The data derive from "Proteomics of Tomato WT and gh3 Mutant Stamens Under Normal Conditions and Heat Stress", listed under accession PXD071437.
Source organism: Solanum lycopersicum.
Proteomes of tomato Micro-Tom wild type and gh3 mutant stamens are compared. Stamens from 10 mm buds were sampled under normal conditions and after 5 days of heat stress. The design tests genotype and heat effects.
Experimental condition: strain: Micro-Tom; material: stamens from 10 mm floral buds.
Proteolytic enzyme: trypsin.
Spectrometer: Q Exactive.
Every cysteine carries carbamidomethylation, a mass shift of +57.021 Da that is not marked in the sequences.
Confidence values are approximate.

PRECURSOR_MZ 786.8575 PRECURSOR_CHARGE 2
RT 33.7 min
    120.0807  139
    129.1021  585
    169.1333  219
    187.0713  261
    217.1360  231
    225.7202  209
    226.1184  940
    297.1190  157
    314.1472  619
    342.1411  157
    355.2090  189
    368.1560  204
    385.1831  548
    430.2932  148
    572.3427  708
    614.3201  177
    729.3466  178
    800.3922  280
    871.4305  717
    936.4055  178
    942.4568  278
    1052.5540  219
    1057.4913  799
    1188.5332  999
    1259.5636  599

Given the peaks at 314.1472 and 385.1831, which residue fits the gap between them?
The spacing comes out at 71.0359. That corresponds to alanine (A), residue mass 71.0371.

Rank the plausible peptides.
ANQAMDAAADTASHAK
Probability correct: 99%

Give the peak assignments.
* 355.2090 = y(3)+
* 614.3201 = y(6)+
* 729.3466 = y(7)+
* 800.3922 = y(8)+
* 871.4305 = y(9)+
* 942.4568 = y(10)+
* 1057.4913 = y(11)+
* 1188.5332 = y(12)+
* 1259.5636 = y(13)+
* 314.1472 = b(3)+
* 385.1831 = b(4)+
* 129.1021 = y(1)-H2O+
* 297.1190 = b(3)-NH3+
* 368.1560 = b(4)-NH3+
* 187.0713 = int(DA)

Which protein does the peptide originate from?
Uncharacterized protein (A0A3Q7F9L2), residues 178 to 193.